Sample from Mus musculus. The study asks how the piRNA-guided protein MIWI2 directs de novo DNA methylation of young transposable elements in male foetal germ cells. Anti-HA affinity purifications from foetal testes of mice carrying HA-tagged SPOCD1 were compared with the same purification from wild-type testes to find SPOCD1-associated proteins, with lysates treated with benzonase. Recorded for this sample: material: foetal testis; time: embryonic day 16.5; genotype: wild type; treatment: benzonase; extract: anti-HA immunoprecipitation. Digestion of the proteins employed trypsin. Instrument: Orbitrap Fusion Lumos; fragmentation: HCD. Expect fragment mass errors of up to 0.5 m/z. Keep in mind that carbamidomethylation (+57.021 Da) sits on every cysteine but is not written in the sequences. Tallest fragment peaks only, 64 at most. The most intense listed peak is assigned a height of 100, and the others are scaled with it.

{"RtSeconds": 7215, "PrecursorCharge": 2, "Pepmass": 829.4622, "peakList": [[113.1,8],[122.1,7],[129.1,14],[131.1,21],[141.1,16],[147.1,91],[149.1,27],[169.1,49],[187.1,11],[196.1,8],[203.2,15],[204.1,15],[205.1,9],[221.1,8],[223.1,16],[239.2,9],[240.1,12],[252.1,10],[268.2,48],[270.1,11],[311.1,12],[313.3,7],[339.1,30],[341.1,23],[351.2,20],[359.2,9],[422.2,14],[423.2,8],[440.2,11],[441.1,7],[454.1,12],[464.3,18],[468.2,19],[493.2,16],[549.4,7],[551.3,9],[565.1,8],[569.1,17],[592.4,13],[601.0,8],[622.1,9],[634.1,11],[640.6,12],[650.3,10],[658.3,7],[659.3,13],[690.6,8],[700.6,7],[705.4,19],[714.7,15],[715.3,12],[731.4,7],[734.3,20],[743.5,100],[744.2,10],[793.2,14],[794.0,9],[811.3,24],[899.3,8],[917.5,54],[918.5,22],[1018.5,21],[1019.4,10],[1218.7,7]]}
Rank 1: ATPAVAETPDIKLFGK
Estimated confidence: high
Other contenders: none
PTMs: none; Elemental formula: C76H124N18O23; Theoretical neutral mass: 1656.9087 Da; Error: +0.7 ppm; Explained intensity: 48%; Source protein: Small ribosomal subunit protein uS7 (Rps5, P97461); Residues: 7-22; Species: Mus musculus; Observed mass: 1656.910 Da; Specificity: one end was not made by the enzyme
What each peak is:
129.1	y1-H2O+
147.1	y1+
187.1	y2-NH3+
204.1	y2+
252.1	b3-H2O+
270.1	b3+
313.3	a4+
341.1	b4+
351.2	y3+
422.2	b5-H2O+
440.2	b5+
464.3	y4+
493.2	b6-H2O+
592.4	y5+
601.0	y11-H2O++
659.3	y12++
705.4	y6+
743.5	y14++
917.5	y8+
918.5	y8+ M+1
1018.5	y9+
1019.4	y9+ M+1
1218.7	y11+